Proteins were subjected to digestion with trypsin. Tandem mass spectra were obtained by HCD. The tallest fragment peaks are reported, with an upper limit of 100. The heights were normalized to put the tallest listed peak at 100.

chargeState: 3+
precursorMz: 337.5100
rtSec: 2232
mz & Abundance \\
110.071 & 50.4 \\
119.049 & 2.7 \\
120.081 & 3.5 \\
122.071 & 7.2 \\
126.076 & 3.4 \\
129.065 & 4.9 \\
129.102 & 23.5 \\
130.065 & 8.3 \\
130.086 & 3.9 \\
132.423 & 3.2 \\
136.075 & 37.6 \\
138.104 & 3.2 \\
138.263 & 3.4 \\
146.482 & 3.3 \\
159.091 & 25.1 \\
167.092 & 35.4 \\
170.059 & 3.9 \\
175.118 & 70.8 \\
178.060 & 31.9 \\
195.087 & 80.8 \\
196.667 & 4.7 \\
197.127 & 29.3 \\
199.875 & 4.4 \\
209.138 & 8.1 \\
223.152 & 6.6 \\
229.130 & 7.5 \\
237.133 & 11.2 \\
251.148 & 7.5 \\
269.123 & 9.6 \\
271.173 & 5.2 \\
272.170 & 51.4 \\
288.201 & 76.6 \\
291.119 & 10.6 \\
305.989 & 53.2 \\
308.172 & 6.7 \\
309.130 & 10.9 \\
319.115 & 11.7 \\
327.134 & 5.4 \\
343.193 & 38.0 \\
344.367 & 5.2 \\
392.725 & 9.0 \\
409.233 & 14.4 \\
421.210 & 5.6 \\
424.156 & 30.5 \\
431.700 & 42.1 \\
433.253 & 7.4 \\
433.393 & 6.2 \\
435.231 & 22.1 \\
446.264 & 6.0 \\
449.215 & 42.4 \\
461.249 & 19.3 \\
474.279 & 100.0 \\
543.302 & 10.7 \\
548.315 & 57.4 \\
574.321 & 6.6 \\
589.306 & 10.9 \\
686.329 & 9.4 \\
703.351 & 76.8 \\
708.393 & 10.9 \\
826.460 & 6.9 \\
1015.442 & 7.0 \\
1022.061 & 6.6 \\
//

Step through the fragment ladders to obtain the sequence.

Since the precursor at m/z 337.5100 has charge 3+, its neutral mass is 1009.508 Da.

y ladder, read from the C-terminal end, beginning with water plus a proton (19.018):
y1 175.118: +156.100 = R
y2 288.201: +113.083 = L/I
y3 474.279: +186.078 = W
y4 589.306: +115.027 = possibly D
y5 703.351: +114.045 = N
Remainder from the last y ion to MH+: 307.16 = an open gap

Together the steps give [gap 307.16]N[gap 115.027]WLR, with each open stretch written as its mass. Any L could be I.

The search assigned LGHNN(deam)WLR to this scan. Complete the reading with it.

307.16 Da is LGH, whose residues add up to 307.164.
115.027 Da is N(deam), whose residues add up to 115.027.
Peptide mass: 1009.509 Da (calculated).

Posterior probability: 95%
Fragment assignments: immonium H = 110.071; immonium W = 159.091; y1 = 175.118; y3-NH3 2+ = 229.130; b5 2+ = 269.123; y2-NH3 = 271.173; y2 = 288.201; b3 = 308.172; internal-GHN = 309.130; internal-GHNN(deam) = 424.156; y7 2+ = 449.215; y3 = 474.279; y4 = 589.306; y5-NH3 = 686.329; y5 = 703.351